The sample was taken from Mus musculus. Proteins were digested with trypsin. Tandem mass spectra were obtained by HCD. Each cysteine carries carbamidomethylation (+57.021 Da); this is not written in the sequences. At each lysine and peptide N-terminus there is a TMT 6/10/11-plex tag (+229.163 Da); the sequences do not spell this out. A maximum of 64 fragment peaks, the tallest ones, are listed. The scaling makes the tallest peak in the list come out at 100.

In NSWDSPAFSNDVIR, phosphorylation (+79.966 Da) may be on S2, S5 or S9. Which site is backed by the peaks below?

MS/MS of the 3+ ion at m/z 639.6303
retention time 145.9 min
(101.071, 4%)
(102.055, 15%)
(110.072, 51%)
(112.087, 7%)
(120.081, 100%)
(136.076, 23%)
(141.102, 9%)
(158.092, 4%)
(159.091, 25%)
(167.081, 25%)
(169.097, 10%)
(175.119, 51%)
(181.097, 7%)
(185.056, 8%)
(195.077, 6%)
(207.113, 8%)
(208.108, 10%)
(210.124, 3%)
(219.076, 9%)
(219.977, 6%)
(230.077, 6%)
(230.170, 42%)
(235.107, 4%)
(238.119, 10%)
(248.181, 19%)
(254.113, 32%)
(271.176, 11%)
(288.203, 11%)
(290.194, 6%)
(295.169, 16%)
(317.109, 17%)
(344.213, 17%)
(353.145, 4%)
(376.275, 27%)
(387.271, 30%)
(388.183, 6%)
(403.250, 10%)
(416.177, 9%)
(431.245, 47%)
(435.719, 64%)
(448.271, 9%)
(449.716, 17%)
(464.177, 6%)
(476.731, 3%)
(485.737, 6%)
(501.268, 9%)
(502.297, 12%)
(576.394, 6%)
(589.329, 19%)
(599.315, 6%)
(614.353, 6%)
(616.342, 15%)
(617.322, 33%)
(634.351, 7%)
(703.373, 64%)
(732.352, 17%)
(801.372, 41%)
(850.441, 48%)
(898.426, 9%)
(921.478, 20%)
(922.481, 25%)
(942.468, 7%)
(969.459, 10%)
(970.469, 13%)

The ion evidence from b2+ at 431.245, b3+ at 617.322 and b4+ at 732.352 matches a modified S5 and not a modification on S2. What is seen for y6+ at 703.373, y7+ at 850.441 and y8+ at 921.478 fits S5 and does not fit S9. The modification is assigned to S5: NSWDS(+79.97)PAFSNDVIR.

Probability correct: 99%
Annotated peaks: {"112.087": "imm. R-NH3", "120.081": "imm. F", "141.102": "PA-CO internal", "158.092": "y1-NH3+", "159.091": "imm. W", "169.097": "PA internal", "175.119": "y1+", "207.113": "FS-CO internal", "230.077": "ND internal", "230.170": "whole tag", "235.107": "FS internal", "271.176": "y2-NH3+", "288.203": "y2+", "317.109": "SND internal", "344.213": "b1+", "387.271": "y3+", "403.250": "a2+", "416.177": "SNDV internal", "431.245": "b2+", "464.177": "FSND internal", "502.297": "y4+", "589.329": "a3+", "599.315": "b3-H2O+", "616.342": "y5+", "617.322": "b3+", "703.373": "y6+", "732.352": "b4+", "801.372": "b5-H3PO4+", "850.441": "y7+", "898.426": "b6-H3PO4+", "921.478": "y8+", "969.459": "b7-H3PO4+"}